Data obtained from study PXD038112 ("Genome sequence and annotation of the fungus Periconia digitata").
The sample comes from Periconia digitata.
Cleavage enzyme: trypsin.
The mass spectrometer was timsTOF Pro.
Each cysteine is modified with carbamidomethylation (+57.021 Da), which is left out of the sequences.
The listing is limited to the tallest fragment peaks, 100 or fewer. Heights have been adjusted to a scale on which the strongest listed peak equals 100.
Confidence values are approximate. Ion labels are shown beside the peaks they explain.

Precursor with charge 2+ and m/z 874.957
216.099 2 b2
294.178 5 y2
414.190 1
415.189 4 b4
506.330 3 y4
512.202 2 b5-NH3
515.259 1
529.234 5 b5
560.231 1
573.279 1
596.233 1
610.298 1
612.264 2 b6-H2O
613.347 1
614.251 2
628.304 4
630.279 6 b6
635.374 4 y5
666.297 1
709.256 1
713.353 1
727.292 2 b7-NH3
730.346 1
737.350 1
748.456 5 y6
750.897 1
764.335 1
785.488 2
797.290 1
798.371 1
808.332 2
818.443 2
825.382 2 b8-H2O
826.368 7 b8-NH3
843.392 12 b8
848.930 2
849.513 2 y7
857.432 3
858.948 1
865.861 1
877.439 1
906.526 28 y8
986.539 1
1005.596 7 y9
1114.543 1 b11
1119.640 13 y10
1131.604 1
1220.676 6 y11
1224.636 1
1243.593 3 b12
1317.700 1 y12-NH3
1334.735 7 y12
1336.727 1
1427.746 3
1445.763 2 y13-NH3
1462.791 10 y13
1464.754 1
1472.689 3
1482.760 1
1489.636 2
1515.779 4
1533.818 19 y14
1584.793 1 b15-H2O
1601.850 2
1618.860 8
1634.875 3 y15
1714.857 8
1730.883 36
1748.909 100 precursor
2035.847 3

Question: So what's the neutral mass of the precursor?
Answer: Take the m/z, subtract 1.00728, multiply what remains by 2, and you get 1747.899 Da.

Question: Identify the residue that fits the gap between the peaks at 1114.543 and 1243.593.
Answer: The interval measures 129.050 and matches glutamate (E), residue mass 129.043.

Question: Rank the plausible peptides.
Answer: NTAQNTNVGTIELVFK
Confidence: very strong

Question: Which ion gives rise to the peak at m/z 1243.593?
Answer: For m/z 1243.593, the assignment is b12: the first 12 residues (NTAQNTNVGTIE), charge 1+.

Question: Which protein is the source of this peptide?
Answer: Eukaryotic translation initiation factor 3 subunit A (TIF32, A0A9W4UKF9), residues 78 to 93.

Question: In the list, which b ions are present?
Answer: b2, b4, b5, b6, b8, b11 and b12.